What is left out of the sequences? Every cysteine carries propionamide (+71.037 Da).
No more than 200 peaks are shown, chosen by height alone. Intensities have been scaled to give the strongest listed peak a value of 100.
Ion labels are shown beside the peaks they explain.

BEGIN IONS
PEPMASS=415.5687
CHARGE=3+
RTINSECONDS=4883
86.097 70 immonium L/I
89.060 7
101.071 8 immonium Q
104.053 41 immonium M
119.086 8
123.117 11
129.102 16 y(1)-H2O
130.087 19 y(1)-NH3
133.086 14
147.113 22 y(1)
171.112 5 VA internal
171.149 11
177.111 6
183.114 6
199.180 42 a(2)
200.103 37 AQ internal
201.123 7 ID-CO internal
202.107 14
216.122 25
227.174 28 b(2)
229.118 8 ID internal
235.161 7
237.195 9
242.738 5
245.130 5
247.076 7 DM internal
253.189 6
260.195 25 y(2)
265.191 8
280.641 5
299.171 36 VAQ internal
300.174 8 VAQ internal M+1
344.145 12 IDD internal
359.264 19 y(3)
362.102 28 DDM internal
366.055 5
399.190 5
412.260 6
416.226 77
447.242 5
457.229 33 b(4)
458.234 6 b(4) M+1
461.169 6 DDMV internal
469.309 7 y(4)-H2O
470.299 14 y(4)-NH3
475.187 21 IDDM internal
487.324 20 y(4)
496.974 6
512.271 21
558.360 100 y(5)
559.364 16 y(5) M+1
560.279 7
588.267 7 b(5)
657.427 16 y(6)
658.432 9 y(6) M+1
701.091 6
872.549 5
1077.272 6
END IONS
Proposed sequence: LIDDMVAQVLK - 0.99
Precursor mass error: -0.3 ppm
Intensity explained: 70%
Bond coverage: 8 of 10
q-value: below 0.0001
Species: Bos taurus
Precursor neutral mass: 1243.684 Da

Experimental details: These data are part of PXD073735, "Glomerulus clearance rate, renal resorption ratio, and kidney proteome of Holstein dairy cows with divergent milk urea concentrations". Species sampled: Bos taurus. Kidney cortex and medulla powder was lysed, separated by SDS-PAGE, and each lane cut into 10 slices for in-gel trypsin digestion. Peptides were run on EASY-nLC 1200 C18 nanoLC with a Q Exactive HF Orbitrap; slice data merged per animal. Conditions of this sample: strain: German Holstein; material: kidney cortex and medulla; medium: total mixed ration, 15% crude protein. Digestion protease: trypsin. Acquisition was done on Q Exactive HF.